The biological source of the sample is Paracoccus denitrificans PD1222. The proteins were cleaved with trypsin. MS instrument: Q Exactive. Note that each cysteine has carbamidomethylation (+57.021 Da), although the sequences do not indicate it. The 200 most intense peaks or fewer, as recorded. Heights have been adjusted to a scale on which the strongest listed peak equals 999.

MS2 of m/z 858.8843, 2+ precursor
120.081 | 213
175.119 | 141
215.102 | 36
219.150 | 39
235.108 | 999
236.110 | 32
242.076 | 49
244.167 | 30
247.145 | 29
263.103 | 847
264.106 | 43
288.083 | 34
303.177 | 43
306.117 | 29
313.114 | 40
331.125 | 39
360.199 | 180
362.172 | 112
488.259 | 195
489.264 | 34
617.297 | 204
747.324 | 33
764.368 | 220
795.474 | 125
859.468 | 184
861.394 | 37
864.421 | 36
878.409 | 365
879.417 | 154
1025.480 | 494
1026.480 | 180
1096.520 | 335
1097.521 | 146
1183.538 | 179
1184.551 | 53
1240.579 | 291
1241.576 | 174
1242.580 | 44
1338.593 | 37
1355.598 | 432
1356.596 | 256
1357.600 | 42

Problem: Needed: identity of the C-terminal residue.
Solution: Arginine, written R.

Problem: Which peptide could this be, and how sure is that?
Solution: DFVDGSAFNFEQGQR
Estimated probability: 0.99

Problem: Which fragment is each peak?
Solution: immonium F at 120.081, y1 at 175.119, internal-VD at 215.102, internal-FV-CO at 219.150, a2 at 235.108, a2 M+1 at 236.110, internal-FV at 247.145, b2 at 263.103, b2 M+1 at 264.106, y2 at 303.177, internal-DGSA at 331.125, y3 at 360.199, b3 at 362.172, y4 at 488.259, y4 M+1 at 489.264, y5 at 617.297, y6 at 764.368, y7-NH3 at 861.394, y7 at 878.409, y7 M+1 at 879.417, y8 at 1025.480, y8 M+1 at 1026.480, y9 at 1096.520, y9 M+1 at 1097.521, y10 at 1183.538, y10 M+1 at 1184.551, y11 at 1240.579, y11 M+1 at 1241.576, y11 M+2 at 1242.580, y12 at 1355.598, y12 M+1 at 1356.596, y12 M+2 at 1357.600